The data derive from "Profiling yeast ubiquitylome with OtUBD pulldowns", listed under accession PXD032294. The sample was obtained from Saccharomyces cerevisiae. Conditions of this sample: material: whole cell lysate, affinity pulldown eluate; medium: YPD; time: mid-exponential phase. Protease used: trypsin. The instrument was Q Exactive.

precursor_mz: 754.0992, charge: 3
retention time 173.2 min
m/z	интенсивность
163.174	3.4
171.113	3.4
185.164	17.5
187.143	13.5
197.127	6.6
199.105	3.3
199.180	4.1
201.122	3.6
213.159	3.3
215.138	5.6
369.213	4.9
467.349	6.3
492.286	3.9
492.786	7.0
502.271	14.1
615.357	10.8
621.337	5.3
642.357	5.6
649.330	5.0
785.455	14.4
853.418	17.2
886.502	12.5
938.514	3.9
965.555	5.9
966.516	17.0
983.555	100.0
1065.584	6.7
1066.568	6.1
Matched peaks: 502.271 is y5 | 615.357 is y6 | 785.455 is y8 | 886.502 is y9 | 983.555 is y10 | 492.286 is y10 2+ | 213.159 is b2 | 1065.584 is b10 | 965.555 is y10-H2O | 185.164 is a2 | 171.113 is int GL | 197.127 is int VP | 199.105 is int PT | 369.213 is int PTGL | 649.330 is int PVFTGF
Matches:
- IVPVFTGFFGLVPTGLLNGVGR (prob. 0.90)
Modifications: none; Molecular formula: C109H170N26O26; Calculated monoisotopic mass: 2259.2780 Da; Precursor error: -1.0 ppm; Share of listed intensity explained: 68%; Backbone bonds with an ion: 7 of 21; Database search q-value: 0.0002; Protein: Aspartokinase (HOM3, P10869); Residues the ladder does not order: I1-V2, P3-G10, L11-V12, G15-L16, N18-R22